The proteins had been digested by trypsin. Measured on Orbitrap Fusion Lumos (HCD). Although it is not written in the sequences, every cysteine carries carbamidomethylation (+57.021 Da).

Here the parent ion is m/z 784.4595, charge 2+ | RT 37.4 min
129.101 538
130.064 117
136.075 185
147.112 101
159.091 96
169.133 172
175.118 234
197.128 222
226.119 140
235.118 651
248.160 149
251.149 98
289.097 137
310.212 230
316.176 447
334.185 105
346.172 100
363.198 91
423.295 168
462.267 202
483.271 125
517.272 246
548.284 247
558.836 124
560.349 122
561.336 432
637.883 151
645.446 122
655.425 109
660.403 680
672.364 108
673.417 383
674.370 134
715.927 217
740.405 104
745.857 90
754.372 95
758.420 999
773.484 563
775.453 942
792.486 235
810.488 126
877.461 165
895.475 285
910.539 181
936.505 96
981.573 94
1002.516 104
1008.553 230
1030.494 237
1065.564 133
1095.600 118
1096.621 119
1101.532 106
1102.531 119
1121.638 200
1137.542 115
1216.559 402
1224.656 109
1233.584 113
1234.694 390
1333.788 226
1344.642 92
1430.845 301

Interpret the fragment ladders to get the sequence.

The uncharged mass of the precursor at m/z 784.4595 (2+) is 1566.904 Da.

y series, reading in from the C-terminus, initial value water plus a proton (19.018):
y1 147.112: +128.094 = K
y2 248.160: +101.048 = T
y ion 548.284: +300.124 = possibly H + Y, or N + W (order not shown)
y ion 758.420: +210.136 = possibly L/I + P (order not shown)
y ion 895.475: +137.055 = H
y ion 1008.553: +113.078 = L/I
y ion 1121.638: +113.085 = L/I
y ion 1333.788: +212.150 = possibly L/I + V (order not shown)
y ion 1430.845: +97.057 = P
Delta mass, final y ion to intact peptide (MH+): 137.07 = H

b ions, from the N-terminus, starting at a proton (1.007):
b2 235.118: +234.111 = possibly A + Y, or F + S, or H + P (order not shown)
b3 334.185: +99.067 = V
b5 560.349: +226.164 = perhaps L/I + L/I
b7 810.488: +250.139 = possibly H + L/I (order not shown)

Given the precursor mass, the b ion at 334.185 and the y ion at 1121.638 break bonds that are 113.10 apart: L/I

The steps fix HPVLLLH[210.136][300.124]TK, where a mass stands for residues that they leave open. Leu and Ile weigh the same, so both are written L.

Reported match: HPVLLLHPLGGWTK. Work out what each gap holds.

PL weighs 210.137, for the gap of 210.136.
GGW weighs 300.122, for the gap of 300.124.
Peptide mass: 1566.903 Da (calculated).

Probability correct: 0.99
Fragment matches:
758.42	y7
775.45	p-H2O++
235.12	b2
129.10	y1-H2O
316.18	b3-H2O
561.34	y10++
1430.85	y13
895.48	y8
548.28	y5
792.49	b7-H2O
310.21	internal PVL
1008.55	y9
1333.79	y12
197.13	internal PV
715.93	y13++
1121.64	y10
169.13	internal PV-CO
423.30	internal PVLL
877.46	y8-H2O
248.16	y2
810.49	b7
558.84	b11-H2O++
560.35	b5
655.43	b6-H2O
334.19	b3
740.41	y7-H2O
147.11	y1
251.15	internal LH
159.09	imm(W)